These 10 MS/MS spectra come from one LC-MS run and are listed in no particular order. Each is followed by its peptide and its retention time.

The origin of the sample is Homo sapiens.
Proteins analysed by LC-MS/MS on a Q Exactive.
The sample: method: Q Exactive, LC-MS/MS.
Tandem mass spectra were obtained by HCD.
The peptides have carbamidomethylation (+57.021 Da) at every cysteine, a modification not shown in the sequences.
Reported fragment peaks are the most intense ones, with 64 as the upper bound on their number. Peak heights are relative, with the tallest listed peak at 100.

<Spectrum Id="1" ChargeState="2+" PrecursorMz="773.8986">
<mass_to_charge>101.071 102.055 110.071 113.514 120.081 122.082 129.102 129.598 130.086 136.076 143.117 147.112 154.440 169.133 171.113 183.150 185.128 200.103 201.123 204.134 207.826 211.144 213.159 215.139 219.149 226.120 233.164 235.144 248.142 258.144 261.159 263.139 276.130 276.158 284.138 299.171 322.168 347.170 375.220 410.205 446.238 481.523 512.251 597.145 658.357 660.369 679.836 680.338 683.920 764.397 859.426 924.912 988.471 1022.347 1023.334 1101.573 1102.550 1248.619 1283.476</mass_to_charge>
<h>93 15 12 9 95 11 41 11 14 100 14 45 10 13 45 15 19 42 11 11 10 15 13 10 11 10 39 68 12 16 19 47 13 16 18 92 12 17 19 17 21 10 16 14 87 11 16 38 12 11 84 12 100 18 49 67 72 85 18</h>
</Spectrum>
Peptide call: VAQFLESNPWVEK
Conf.: 99%
Fragment ions:
ion	m/z
imm. Q	101.071
imm. E	102.055
imm. F	120.081
y1-H2O	129.102
y1-NH3	130.086
a2	143.117
y1	147.112
b2	171.113
int AQ	200.103
int FL-CO	233.164
y2-H2O	258.144
int FL	261.159
y2	276.158
int PW	284.138
b3	299.171
int AQF	347.170
y3	375.220
b4	446.238
int PWVE	512.251
y5	658.357
y11-H2O 2+	679.836
y11-NH3 2+	680.338
y7	859.426
y8	988.471
y9	1101.573
y10	1248.619
Recorded at 133.7 min

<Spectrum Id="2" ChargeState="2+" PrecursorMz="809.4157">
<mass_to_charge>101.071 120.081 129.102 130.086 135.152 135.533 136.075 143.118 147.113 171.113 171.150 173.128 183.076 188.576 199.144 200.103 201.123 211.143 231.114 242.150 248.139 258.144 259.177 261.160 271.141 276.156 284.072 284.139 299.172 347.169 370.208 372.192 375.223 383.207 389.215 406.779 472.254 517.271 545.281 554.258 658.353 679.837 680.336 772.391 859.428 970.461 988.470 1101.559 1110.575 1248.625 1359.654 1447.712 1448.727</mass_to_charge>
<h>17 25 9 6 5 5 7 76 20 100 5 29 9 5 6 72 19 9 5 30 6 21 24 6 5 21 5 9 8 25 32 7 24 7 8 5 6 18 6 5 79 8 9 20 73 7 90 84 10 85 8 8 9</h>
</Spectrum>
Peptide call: AVAQFLESNPWVEK
Conf.: 99%
Fragment ions:
ion	m/z
imm. Q	101.071
imm. F	120.081
y1-H2O	129.102
y1-NH3	130.086
a2	143.118
y1	147.113
b2	171.113
int AQ	200.103
b3	242.150
y2-H2O	258.144
int FL	261.160
y2	276.156
int PW	284.139
int VAQ	299.172
int AQF	347.169
b4	370.208
y3	375.223
int PWV	383.207
int QFL	389.215
b5	517.271
y5	658.353
y11-H2O 2+	679.837
y11-NH3 2+	680.336
y6	772.391
y7	859.428
y8-H2O	970.461
y8	988.470
y9	1101.559
y10	1248.625
y11-NH3	1359.654
y12	1447.712
y12 13C	1448.727
Recorded at 159.8 min

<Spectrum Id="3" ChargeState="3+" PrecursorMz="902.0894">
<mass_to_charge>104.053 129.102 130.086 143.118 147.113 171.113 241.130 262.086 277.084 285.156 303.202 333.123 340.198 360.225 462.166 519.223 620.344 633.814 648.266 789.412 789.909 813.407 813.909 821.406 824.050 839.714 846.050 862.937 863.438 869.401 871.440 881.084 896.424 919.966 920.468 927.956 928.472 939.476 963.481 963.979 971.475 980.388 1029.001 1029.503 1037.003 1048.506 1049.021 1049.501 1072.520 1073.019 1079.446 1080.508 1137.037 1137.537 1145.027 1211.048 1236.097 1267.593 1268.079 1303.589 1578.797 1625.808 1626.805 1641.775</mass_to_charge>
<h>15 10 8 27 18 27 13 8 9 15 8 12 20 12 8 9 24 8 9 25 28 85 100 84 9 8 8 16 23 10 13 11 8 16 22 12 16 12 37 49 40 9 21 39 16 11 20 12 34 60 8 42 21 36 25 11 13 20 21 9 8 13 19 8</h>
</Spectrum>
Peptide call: VAGGM(+15.99)ESMSNVPYVMNRGSTPYGGVK
Conf.: 95%
Fragment ions:
ion	m/z
imm. M	104.053
y1-H2O	129.102
y1-NH3	130.086
a2	143.118
y1	147.113
b2	171.113
int GGM(+15.99)	262.086
b4	285.156
y3	303.202
int MSN	333.123
y4	360.225
y6	620.344
y12 2+	633.814
b7	648.266
y15 2+	813.407
y15 2+ 13C	813.909
y16 2+	862.937
y16 2+ 13C	863.438
prec-NH3 3+	896.424
y17 2+	919.966
y17 2+ 13C	920.468
y18 2+	963.481
y18 2+ 13C	963.979
b10	980.388
y19 2+	1029.001
y19 2+ 13C	1029.503
y20 2+	1072.520
y20 2+ 13C	1073.019
b11	1079.446
y21 2+	1137.037
y21 2+ 13C	1137.537
y15	1625.808
y15 13C	1626.805
Recorded at 95.3 min

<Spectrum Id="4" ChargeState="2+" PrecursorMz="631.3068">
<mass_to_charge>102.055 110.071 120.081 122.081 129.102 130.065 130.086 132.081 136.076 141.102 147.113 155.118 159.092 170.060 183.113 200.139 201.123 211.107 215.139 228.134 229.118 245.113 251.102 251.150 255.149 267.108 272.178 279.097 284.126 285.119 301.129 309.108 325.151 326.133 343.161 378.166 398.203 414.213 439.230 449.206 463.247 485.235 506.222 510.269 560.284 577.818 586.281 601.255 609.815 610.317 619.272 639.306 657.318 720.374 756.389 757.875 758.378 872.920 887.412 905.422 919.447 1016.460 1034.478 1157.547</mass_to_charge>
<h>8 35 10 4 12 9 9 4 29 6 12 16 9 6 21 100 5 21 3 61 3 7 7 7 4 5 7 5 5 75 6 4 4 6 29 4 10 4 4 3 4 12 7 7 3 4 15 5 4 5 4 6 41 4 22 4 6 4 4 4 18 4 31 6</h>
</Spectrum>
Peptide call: NLDYVATSIHE
Conf.: 99%
Fragment ions:
ion	m/z
imm. E	102.055
imm. H	110.071
imm. Y	136.076
int SI-H2O	183.113
a2	200.139
int SI	201.123
b2-NH3	211.107
b2	228.134
int LD	229.118
int DY-CO	251.102
int IH	251.150
y2-H2O	267.108
int DY	279.097
y2	285.119
b3-H2O	325.151
b3-NH3	326.133
b3	343.161
int DYV	378.166
y3	398.203
int TSIH	439.230
y4	485.235
b4	506.222
y5	586.281
y6-H2O	639.306
y6	657.318
y7	756.389
y8	919.447
y9-H2O	1016.460
y9	1034.478
Recorded at 71.7 min

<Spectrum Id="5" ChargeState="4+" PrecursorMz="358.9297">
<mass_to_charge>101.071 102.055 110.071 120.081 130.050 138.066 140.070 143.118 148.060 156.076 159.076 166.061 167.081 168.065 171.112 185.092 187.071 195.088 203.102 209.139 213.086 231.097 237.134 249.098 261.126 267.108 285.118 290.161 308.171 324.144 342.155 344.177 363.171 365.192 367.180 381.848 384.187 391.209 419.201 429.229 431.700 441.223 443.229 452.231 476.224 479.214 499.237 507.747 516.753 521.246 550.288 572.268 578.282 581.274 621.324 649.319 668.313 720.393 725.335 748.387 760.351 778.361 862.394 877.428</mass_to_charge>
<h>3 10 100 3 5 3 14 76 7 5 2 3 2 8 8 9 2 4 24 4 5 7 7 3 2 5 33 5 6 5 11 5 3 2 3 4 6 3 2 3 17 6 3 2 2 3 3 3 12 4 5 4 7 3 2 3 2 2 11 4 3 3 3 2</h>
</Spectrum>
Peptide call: GLTEGLHGFHVHE
Conf.: 99%
Fragment ions:
ion	m/z
imm. E	102.055
imm. H	110.071
imm. F	120.081
y1-H2O	130.050
a2	143.118
y1	148.060
int EG-CO	159.076
b2	171.112
int EG	187.071
int HG	195.088
int TE-CO	203.102
int HV-CO	209.139
int TE-H2O	213.086
int TE	231.097
int HV	237.134
y4 2+	261.126
y2-H2O	267.108
y2	285.118
int GLH	308.171
int HGF	342.155
y6 2+	363.171
int GLHG	365.192
y3	384.187
y7 2+	431.700
int GFHV	441.223
int HGFH	479.214
y9-H2O 2+	507.747
y9 2+	516.753
y4	521.246
y10-H2O 2+	572.268
y10 2+	581.274
y5	668.313
y6	725.335
y7	862.394
Recorded at 62.3 min

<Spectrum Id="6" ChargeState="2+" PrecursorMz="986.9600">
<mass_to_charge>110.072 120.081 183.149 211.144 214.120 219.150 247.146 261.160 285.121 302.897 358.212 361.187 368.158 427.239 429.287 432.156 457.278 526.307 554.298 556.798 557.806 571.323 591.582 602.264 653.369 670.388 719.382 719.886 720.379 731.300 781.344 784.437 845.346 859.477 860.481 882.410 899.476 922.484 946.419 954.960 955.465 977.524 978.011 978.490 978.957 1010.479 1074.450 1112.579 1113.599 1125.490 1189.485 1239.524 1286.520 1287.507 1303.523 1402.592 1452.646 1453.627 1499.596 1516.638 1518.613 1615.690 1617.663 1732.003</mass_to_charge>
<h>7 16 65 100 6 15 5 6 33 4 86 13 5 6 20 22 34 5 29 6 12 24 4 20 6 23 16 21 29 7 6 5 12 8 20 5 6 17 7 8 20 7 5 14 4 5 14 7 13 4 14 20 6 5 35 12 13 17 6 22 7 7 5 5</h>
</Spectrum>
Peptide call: PLFVNVNDQTNEGIM(+15.99)HE
Conf.: 99%
Fragment ions:
ion	m/z
imm. H	110.072
imm. F	120.081
a2	183.149
b2	211.144
int VN	214.120
int FV-CO	219.150
int FV	247.146
int LF	261.160
y2	285.121
b3	358.212
int FVN	361.187
y3-CH4SO	368.158
a4	429.287
y3	432.156
b4	457.278
b5-NH3	554.298
b5	571.323
y5	602.264
b6-NH3	653.369
b6	670.388
y6	731.300
y7-CH4SO	781.344
b7	784.437
y7	845.346
b8	899.476
prec-CH4SO 2+	954.960
b9-NH3	1010.479
y9	1074.450
y10	1189.485
y11-CH4SO	1239.524
y11	1303.523
y12	1402.592
y13-NH3	1499.596
y13	1516.638
y14	1615.690
Recorded at 97.2 min

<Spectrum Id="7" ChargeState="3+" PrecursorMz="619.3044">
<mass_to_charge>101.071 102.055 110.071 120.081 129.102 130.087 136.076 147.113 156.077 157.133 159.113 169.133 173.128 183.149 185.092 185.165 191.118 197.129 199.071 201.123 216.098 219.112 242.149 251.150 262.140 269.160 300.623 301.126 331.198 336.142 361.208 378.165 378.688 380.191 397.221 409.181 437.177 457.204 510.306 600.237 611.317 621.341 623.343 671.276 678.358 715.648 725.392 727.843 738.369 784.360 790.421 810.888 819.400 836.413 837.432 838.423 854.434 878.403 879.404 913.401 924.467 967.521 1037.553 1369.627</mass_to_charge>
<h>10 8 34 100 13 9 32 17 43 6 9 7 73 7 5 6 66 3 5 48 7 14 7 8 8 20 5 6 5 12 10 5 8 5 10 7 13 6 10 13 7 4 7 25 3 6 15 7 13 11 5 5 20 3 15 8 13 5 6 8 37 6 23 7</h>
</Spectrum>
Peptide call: AFPSDHYAIESQLQLH
Conf.: 99%
Fragment ions:
ion	m/z
imm. Q	101.071
imm. E	102.055
imm. H	110.071
imm. F	120.081
imm. Y	136.076
y1	156.077
int PS	185.092
a2	191.118
int SQ	216.098
b2	219.112
int QL	242.149
y2-H2O	251.150
y2	269.160
y3-NH3	380.191
y3	397.221
int PSDH	437.177
y4	510.306
int PSDHY	600.237
y5-NH3	621.341
int PSDHYA	671.276
y6	725.392
y14-NH3 2+	810.888
y14 2+	819.400
y7-H2O	836.413
y7	854.434
y8	967.521
Probably co-isolated: SLLSVDYVVDK, 2+, precursor 619.34. Ions: y1 147.113, b2 201.123, y2 262.140, y3 361.208, y5 623.343, y6 738.369, y7 837.432, y8 924.467, y9 1037.553
Recorded at 115.4 min

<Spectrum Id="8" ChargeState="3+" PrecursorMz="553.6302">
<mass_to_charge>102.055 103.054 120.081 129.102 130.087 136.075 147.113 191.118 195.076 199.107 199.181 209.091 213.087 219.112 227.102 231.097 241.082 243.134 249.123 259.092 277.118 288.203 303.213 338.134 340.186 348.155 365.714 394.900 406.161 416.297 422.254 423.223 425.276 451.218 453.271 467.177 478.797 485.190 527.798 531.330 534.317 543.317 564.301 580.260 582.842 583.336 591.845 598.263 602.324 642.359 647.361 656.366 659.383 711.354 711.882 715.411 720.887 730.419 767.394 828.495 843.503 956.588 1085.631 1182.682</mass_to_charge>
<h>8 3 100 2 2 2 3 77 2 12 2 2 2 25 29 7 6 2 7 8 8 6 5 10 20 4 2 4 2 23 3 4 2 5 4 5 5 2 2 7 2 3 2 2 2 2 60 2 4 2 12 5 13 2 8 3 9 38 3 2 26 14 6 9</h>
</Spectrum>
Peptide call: AFEEPELLAQDIRK
Conf.: 99%
Fragment ions:
ion	m/z
imm. E	102.055
imm. F	120.081
y1-H2O	129.102
y1-NH3	130.087
y1	147.113
a2	191.118
int EP-CO	199.107
int EP-H2O	209.091
b2	219.112
int EP	227.102
int EE-CO	231.097
int EE-H2O	241.082
int EL	243.134
int FE-CO	249.123
int EE	259.092
int FE	277.118
y2	303.213
int PEL	340.186
b3	348.155
y6 2+	365.714
int FEE	406.161
y3	416.297
y7 2+	422.254
int PELL	453.271
y8 2+	478.797
int EEPE	485.190
y9-H2O 2+	534.317
y9 2+	543.317
y10-H2O 2+	582.842
y10-NH3 2+	583.336
y10 2+	591.845
y5-NH3	642.359
y11-H2O 2+	647.361
y11 2+	656.366
y5	659.383
y12-H2O 2+	711.882
y12 2+	720.887
y6	730.419
y7	843.503
y8	956.588
y9	1085.631
y10	1182.682
Recorded at 112.8 min

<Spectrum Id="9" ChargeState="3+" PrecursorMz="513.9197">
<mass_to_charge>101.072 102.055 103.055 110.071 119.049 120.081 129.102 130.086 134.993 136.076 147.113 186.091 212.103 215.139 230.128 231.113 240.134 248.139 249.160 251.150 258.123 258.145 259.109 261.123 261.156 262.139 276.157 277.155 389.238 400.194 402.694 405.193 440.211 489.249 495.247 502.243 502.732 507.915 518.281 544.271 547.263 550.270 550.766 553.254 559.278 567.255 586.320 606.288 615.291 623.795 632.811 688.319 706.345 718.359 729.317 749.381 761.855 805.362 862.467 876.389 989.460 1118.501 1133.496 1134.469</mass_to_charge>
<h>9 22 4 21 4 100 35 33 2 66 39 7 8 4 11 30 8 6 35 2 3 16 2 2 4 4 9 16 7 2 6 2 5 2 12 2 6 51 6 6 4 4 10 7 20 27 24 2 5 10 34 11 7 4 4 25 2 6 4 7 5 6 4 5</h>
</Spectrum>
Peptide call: QFFQRDAEELEK
Conf.: 99%
Fragment ions:
ion	m/z
a1	101.072
imm. E	102.055
imm. F	120.081
y1-H2O	129.102
y1-NH3	130.086
y1	147.113
a2	248.139
b2-H2O	258.123
y2-H2O	258.145
b2-NH3	259.109
y2	276.157
y3	389.238
int QRD	400.194
b6-H2O 2+	402.694
b3-H2O	405.193
y8 2+	495.247
b8-H2O 2+	502.732
prec-H2O 3+	507.915
y4	518.281
int FQRD	547.263
y9-H2O 2+	550.270
y9-NH3 2+	550.766
y9 2+	559.278
b9-H2O 2+	567.255
b10-H2O 2+	623.795
b11-H2O 2+	688.319
y11 2+	706.345
y6	718.359
b6-NH3	805.362
b7-NH3	876.389
b9-H2O	1133.496
Recorded at 55.7 min

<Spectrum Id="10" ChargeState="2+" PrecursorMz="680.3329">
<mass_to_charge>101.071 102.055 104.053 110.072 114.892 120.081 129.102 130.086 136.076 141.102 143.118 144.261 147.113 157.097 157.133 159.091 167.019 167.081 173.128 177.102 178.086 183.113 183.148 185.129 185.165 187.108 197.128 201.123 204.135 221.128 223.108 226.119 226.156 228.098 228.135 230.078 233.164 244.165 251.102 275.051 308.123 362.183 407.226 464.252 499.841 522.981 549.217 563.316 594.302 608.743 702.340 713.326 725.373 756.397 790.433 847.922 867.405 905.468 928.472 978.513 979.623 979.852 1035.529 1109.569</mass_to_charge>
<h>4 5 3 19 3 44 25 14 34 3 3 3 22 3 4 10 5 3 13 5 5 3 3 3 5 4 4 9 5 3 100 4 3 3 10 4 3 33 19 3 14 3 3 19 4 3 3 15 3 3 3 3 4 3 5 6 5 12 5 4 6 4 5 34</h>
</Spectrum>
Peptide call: SYGFN(+0.98)NIVGYPK
Conf.: 90%
Could also be: SYGFNN(+0.98)IVGYPK 5%
Fragment ions (best match):
ion	m/z
imm. F	120.081
y1-H2O	129.102
y1-NH3	130.086
imm. Y	136.076
y1	147.113
int VG	157.097
a2	223.108
y2-H2O	226.156
int NI	228.135
int N(+0.98)N	230.078
y2	244.165
b2	251.102
b3	308.123
y3	407.226
y4	464.252
y5	563.316
y7	790.433
y8	905.468
y10	1109.569
Recorded at 115.9 min